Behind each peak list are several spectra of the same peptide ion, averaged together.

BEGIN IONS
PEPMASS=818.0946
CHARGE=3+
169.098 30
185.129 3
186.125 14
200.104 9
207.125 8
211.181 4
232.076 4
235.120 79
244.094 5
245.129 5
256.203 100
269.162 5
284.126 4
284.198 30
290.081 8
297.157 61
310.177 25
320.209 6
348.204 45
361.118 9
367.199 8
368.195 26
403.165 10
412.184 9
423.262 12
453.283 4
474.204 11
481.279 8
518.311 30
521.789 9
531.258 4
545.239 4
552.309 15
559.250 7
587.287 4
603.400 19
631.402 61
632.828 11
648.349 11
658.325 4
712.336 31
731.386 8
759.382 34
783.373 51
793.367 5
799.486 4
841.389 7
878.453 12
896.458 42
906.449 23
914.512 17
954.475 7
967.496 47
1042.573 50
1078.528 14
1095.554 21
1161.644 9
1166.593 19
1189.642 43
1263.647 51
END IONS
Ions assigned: 256.203 [a2] | 235.120 [int. PH] | 297.157 [int. PAQ] | 783.373 [y6] | 1263.647 [y11] | 1042.573 [b9] | 967.496 [y8] | 348.204 [int. LPH] | 1189.642 [b10] | 896.458 [y7] | 712.336 [y5] | 284.198 [b2] | 169.098 [int. PA] | 518.311 [b4] | 368.195 [int. PAQA] | 310.177 [y2] | 1095.554 [y9] | 1166.593 [y10] | 914.512 [b8] | 552.309 [y4] | 1078.528 [y9-NH3] | 878.453 [y7-H2O] | 423.262 [y3] | 474.204 [int. LAC[Carbamidomethyl]E] | 403.165 [int. C[Carbamidomethyl]EL] | 361.118 [int. AC[Carbamidomethyl]E] | 1161.644 [a10] | 521.789 [b9++] | 200.104 [int. AQ] | 412.184 [int. PADQ] | 207.125 [int. PH-CO] | 481.279 [int. PAQAL] | 290.081 [int. C[Carbamidomethyl]E] | 559.250 [int. PADQF] | 245.129 [int. FP] | 244.094 [int. DQ] | 232.076 [int. AC[Carbamidomethyl]] | 284.126 [int. PAD] | 799.486 [b7] | 185.129 [int. AL]
Match: [Carbamidomethyl]-LLPHIPADQFPAQALAC[Carbamidomethyl]ELYK
Assignment confidence: 75%
Competing matches: LLPH[Carbamidomethyl]IPADQFPAQALAC[Carbamidomethyl]ELYK, 25%
Species: Escherichia coli

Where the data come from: Taxonomy: Escherichia coli. The experiment used HCD for fragmentation.